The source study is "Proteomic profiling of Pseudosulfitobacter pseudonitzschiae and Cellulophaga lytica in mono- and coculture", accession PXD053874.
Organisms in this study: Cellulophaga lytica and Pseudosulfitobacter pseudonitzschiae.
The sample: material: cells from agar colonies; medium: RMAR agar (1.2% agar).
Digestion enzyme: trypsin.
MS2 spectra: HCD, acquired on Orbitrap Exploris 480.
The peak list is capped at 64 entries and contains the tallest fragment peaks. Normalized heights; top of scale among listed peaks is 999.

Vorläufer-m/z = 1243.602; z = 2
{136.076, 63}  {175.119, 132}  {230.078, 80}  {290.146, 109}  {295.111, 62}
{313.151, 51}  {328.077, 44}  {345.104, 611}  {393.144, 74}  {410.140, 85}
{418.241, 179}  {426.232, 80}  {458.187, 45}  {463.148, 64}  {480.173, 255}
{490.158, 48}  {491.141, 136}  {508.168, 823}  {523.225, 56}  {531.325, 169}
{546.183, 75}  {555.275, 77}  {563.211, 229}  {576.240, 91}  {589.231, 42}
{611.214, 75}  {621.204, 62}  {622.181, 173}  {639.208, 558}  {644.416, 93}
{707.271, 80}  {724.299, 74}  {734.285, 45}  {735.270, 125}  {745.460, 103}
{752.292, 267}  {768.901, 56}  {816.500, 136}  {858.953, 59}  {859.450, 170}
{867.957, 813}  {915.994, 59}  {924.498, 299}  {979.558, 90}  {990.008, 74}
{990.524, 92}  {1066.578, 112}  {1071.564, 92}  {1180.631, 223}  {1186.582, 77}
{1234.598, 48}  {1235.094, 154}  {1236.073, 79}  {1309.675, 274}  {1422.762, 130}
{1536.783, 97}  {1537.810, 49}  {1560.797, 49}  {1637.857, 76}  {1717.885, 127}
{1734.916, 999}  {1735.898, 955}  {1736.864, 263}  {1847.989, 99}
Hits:
1) DNDYMLPTNLENSYATLLKDR (0.99)
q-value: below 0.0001
From protein: Branched-chain-amino-acid aminotransferase (Celly_0337, F0RHR3)
Location: 316-336
Measured neutral mass: 2485.189 Da
Identified fragments:
y1+ +R	175.119
y2+ +D	290.146
y3+ +K	418.241
y4+ +L	531.325
y5+ +L	644.416
y6+ +T	745.460
y7+ +A	816.500
y8+ +Y	979.558
y10+ +NS	1180.631
y11+ +E	1309.675
y12+ +L	1422.762
y13++ +N	768.901
y14+ +T	1637.857
y15+ +P	1734.916
y15++	867.957
y16+ +L	1847.989
y16++	924.498
b2+ +DN	230.078
b3+ +D	345.104
b4+ +Y	508.168
b5+ +M	639.208
b6+ +L	752.292
y15-NH3+	1717.885
y15-H2O++	858.953
y15-NH3++	859.450
b3-NH3+	328.077
b4-H2O+	490.158
b4-NH3+	491.141
b5-H2O+	621.204
b5-NH3+	622.181
b6-H2O+	734.285
b6-NH3+	735.270
a4+	480.173
a5+	611.214
a6+	724.299
parent-H2O++	1234.598
parent-NH3++	1235.094
int(YM)	295.111
int(PTN)	313.151
int(NDY)	393.144
int(DYM)	410.140
int(LPTN)	426.232
int(DYML)	523.225
int(PTNLE)	555.275
imm Y	136.076